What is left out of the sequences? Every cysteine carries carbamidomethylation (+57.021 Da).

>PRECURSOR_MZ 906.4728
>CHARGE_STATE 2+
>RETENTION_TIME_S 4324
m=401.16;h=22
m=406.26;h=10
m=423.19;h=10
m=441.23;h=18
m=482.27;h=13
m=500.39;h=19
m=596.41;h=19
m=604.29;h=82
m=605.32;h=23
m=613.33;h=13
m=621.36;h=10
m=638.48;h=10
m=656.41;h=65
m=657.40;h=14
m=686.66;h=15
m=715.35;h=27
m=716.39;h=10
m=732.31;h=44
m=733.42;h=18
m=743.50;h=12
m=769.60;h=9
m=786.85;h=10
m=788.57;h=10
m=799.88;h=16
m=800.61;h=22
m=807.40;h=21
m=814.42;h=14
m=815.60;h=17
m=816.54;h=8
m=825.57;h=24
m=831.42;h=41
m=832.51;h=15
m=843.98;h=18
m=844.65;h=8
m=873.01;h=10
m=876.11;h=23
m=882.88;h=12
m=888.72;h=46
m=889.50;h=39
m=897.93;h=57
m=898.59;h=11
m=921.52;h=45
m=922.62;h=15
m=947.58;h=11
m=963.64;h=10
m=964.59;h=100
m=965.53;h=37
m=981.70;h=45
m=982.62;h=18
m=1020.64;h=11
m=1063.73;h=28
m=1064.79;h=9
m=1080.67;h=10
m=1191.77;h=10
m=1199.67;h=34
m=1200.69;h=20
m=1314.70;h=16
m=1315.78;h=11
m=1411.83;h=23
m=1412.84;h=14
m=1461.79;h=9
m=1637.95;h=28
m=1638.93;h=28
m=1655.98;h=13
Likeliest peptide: (+26)-VGGSNYQVPVEVRPER
Confidence: strong
Modifications: an acetaldehyde adduct on the N-terminus
Theoretical neutral mass: 1810.9326 Da
Mass error: -0.9 ppm
Explained intensity: 50%
Backbone bonds with an ion: 11 of 15
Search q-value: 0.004
Organism: Staphylococcus aureus
Observed mass: 1810.931 Da
Stretches of unproven order: P9-E11, V12-R13, P14-E15
Annotated peaks:
604.29,b6+
656.41,y5+
897.93,precursor-H2O++
981.70,y8+
732.31,b7+
831.42,b8+
1637.95,b15+
1638.93,b15+ M+1
715.35,b7-NH3+
1411.83,b13+
605.32,b6+ M+1
401.16,y3+
441.23,b5+
982.62,y8+ M+1
843.98,y15++
733.42,b7+ M+1
815.60,y14++
832.51,b8+ M+1
686.66,y11++
1412.84,b13+ M+1
657.40,y5+ M+1
814.42,b8-NH3+
743.50,y12++
786.85,y13++
1080.67,y9+
716.39,b7-NH3+ M+1
638.48,y5-H2O+
963.64,y8-H2O+
423.19,b5-H2O+

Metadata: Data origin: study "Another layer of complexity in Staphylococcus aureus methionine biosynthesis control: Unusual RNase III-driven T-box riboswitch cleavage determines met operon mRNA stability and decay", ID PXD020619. The sample was sourced from Staphylococcus aureus subsp. aureus str. Newman. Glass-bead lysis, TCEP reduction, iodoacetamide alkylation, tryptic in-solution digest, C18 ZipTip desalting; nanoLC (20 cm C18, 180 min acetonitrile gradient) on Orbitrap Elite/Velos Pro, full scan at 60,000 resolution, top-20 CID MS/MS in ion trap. The proteins underwent trypsin digestion. Which fragmentation method? CID. Fragment masses are of low resolution, good to about 0.5 m/z.